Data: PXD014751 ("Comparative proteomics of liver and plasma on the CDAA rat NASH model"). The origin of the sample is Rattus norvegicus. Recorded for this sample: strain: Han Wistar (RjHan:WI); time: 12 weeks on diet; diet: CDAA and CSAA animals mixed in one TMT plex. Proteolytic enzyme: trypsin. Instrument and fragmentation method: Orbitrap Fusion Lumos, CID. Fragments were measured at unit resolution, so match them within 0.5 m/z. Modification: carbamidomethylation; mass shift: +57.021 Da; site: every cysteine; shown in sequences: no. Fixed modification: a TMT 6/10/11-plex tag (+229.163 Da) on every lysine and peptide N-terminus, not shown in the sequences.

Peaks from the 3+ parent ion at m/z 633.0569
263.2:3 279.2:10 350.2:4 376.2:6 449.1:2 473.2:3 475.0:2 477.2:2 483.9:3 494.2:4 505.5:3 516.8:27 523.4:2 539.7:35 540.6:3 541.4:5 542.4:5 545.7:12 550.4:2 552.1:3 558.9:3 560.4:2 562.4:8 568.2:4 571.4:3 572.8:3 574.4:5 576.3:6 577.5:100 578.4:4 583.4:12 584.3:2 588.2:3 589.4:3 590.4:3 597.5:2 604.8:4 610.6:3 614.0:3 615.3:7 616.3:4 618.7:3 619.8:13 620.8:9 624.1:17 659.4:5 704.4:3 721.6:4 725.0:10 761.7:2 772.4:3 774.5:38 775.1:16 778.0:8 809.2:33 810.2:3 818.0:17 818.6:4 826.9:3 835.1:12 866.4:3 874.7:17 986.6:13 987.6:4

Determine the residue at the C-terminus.
Methionine, written M.

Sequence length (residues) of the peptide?
It has 13 residues.

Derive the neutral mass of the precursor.
Taking the proton mass 1.00728 off the m/z and then multiplying by 3 gives 1896.149 Da.

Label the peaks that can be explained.
263.2 -> y2+; 350.2 -> y3+; 449.1 -> y4+; 619.8 -> b7++; 659.4 -> y6+; 721.6 -> y11++; 725.0 -> b9++; 774.5 -> y7+ or b10++; 778.0 -> y12++; 809.2 -> b11-H2O++; 818.0 -> b11++; 874.7 -> b12++

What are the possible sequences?
ILPNKVDPLVSLM
Conf.: 0.99

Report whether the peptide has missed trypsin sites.
Yes, 1: after K5.